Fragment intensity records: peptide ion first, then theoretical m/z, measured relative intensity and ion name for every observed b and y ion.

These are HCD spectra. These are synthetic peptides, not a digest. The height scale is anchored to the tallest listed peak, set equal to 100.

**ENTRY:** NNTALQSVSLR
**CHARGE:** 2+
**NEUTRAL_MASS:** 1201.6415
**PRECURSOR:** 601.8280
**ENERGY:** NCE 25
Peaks
802.478 = 100 y7
689.394 = 95 y6
873.515 = 92 y8
229.093 = 79 b2
974.563 = 68 y9
561.336 = 64 y5
375.235 = 37 y3
330.141 = 30 b3
401.178 = 23 b4
474.303 = 15 y4
514.262 = 14 b5
175.119 = 9 y1
288.203 = 7 y2
642.321 = 6 b6
401.743 = 4 y7²⁺
544.807 = 4 y10²⁺
729.353 = 3 b7
487.785 = 2 y9²⁺
828.421 = 2 b8
345.201 = 1 y6²⁺
437.261 = 1 y8²⁺

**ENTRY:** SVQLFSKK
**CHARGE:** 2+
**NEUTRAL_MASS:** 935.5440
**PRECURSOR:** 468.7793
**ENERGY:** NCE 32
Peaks
750.451 = 100 y6
622.392 = 68 y5
187.108 = 60 b2
509.308 = 52 y4
315.166 = 37 b3
362.240 = 31 y3
147.113 = 15 y1
375.729 = 15 y6²⁺
275.208 = 14 y2
425.263 = 12 y7²⁺
428.250 = 7 b4
255.158 = 3 y4²⁺
849.519 = 2 y7
575.319 = 1 b5

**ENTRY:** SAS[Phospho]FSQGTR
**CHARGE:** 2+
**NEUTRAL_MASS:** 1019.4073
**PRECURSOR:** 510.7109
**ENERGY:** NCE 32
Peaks
548.279 = 100 y5
695.347 = 40 y6
333.188 = 39 y3
461.247 = 34 y4
159.076 = 25 b2
862.345 = 18 y7
175.119 = 8 y1
326.075 = 6 b3
348.177 = 4 y6²⁺
276.167 = 3 y2

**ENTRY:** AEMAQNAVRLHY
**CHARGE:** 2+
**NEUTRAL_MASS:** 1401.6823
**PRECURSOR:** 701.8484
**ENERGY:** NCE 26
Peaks
611.311 = 100 b11²⁺
601.809 = 84 y10²⁺
1084.557 = 73 b10
872.474 = 70 y7
1000.532 = 54 y8
319.140 = 51 y2
201.087 = 47 b2
588.325 = 41 y4
1071.569 = 39 y9
332.127 = 38 b3
536.288 = 33 y9²⁺
687.394 = 32 y5
758.431 = 32 y6
971.473 = 28 b9
403.165 = 23 b4
486.240 = 19 b9²⁺
432.224 = 18 y3
1202.610 = 17 y10
500.770 = 11 y8²⁺
716.303 = 11 b7
182.081 = 10 y1
531.223 = 9 b5
645.266 = 7 b6
815.372 = 6 b8
542.782 = 4 b10²⁺

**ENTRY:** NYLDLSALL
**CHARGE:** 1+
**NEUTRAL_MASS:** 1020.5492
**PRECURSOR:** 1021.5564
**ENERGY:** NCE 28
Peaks
506.225 = 100 b4
777.378 = 48 b7
278.114 = 46 b2
391.198 = 40 b3
619.309 = 35 b5
890.462 = 26 b8
706.341 = 21 b6
245.186 = 4 y2
516.339 = 4 y5

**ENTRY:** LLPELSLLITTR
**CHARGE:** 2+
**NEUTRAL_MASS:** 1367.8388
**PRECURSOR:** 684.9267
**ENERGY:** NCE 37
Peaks
916.583 = 100 y8
803.499 = 82 y7
1142.678 = 71 y10
1045.625 = 57 y9
603.382 = 47 y5
716.466 = 43 y6
490.298 = 26 y4
175.119 = 25 y1
377.214 = 19 y3
571.843 = 18 y10²⁺
227.175 = 16 b2
276.167 = 5 y2
653.387 = 4 b6

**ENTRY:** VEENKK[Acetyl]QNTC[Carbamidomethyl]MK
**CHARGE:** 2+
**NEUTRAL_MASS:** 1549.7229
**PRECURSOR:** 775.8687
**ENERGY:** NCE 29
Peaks
951.439 = 100 y7
661.813 = 99 y10²⁺
726.334 = 67 y11²⁺
781.333 = 62 y6
597.292 = 59 y9²⁺
229.118 = 57 b2
278.153 = 33 y2
1079.534 = 33 y8
770.404 = 31 b6
1193.577 = 29 y9
438.184 = 24 y3
539.232 = 24 y4
1322.619 = 24 y10
147.113 = 22 y1
540.270 = 21 y8²⁺
898.463 = 21 b7
358.161 = 10 b3
557.280 = 8 b9²⁺
472.204 = 7 b4
600.299 = 7 b5

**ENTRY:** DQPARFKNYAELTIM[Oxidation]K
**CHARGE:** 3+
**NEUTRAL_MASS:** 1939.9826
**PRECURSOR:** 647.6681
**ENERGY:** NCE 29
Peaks
849.456 = 100 y14²⁺
244.093 = 43 b2
750.407 = 15 y6
294.148 = 14 y2
821.444 = 12 y7
508.280 = 9 y4
621.364 = 9 y5
843.447 = 8 b7
479.249 = 7 b8²⁺
984.507 = 6 y8
147.113 = 5 y1
407.232 = 5 y3
560.780 = 4 b9²⁺
767.886 = 4 b13²⁺
1098.550 = 4 y9
800.929 = 3 y13²⁺
824.428 = 3 b14²⁺
660.820 = 2 b11²⁺
717.362 = 2 b12²⁺
687.360 = 1 y11²⁺
957.490 = 1 b8

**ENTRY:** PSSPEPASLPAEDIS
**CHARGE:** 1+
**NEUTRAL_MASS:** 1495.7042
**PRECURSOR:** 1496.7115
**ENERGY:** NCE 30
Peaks
631.293 = 100 y6
866.425 = 98 b9
498.219 = 63 b5
999.499 = 53 y10
666.309 = 42 b7
744.377 = 26 y7
753.341 = 26 b8
1225.595 = 26 y12
1278.585 = 16 b13
1391.669 = 11 b14
1163.558 = 10 b12
272.124 = 7 b3
1034.515 = 7 b11
185.092 = 5 b2

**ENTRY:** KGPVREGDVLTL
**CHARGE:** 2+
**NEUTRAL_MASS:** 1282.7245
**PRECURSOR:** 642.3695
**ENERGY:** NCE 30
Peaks
526.298 = 100 b10²⁺
576.822 = 81 b11²⁺
233.150 = 76 y2
1051.589 = 51 b10
469.756 = 43 b9²⁺
420.222 = 32 b8²⁺
938.505 = 30 b9
839.437 = 22 b8
1155.637 = 22 y11
132.102 = 16 y1
186.124 = 8 b2
346.234 = 5 y3
1098.615 = 5 y10
538.346 = 3 b5
902.494 = 3 y8
1152.637 = 3 b11

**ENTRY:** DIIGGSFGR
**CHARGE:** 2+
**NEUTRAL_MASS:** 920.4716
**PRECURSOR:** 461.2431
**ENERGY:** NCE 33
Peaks
580.284 = 100 y6
693.368 = 61 y7
229.118 = 22 b2
523.262 = 17 y5
175.119 = 14 y1
466.241 = 3 y4
347.188 = 2 y7²⁺
379.209 = 2 y3
232.140 = 1 y2

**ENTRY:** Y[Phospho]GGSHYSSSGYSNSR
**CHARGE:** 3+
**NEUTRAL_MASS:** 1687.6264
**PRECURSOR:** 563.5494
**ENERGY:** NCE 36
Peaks
463.226 = 100 y4
683.311 = 50 y6
626.289 = 22 y5
376.194 = 21 y3
745.234 = 20 b6
770.343 = 20 y7
175.119 = 19 y1
582.171 = 16 b5
262.151 = 11 y2
857.375 = 6 y8
944.407 = 6 y9
666.284 = 4 y12²⁺
832.266 = 4 b7
1107.470 = 4 y10

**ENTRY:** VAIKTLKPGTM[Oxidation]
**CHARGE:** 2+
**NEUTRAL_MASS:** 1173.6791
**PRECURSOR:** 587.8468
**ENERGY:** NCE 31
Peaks
421.175 = 100 y4
763.402 = 96 y7
891.497 = 52 y8
446.252 = 51 y8²⁺
538.313 = 36 y10²⁺
171.113 = 35 b2
502.794 = 34 y9²⁺
166.053 = 33 y1
662.354 = 29 y6
549.270 = 21 y5
513.340 = 18 b5
626.424 = 16 b6
284.197 = 15 b3
412.292 = 11 b4
1004.581 = 10 y9
754.519 = 8 b7
267.101 = 6 y2
324.122 = 4 y3
1009.640 = 4 b10

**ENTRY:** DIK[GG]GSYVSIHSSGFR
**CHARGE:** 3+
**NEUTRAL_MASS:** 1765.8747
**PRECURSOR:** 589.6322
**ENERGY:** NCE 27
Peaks
648.820 = 100 y12²⁺
769.889 = 51 y13²⁺
471.256 = 28 b3
690.332 = 24 y6
553.273 = 20 y5
890.448 = 20 y8
345.670 = 13 y6²⁺
620.309 = 11 y11²⁺
445.728 = 8 y8²⁺
495.262 = 8 y9²⁺
466.241 = 7 y4
576.793 = 7 y10²⁺
229.118 = 6 b2
803.416 = 6 y7
989.516 = 4 y9
175.119 = 3 y1
379.209 = 2 y3
402.212 = 2 y7²⁺
528.278 = 1 b4
778.373 = 1 b6
1152.580 = 1 y10
1239.612 = 1 y11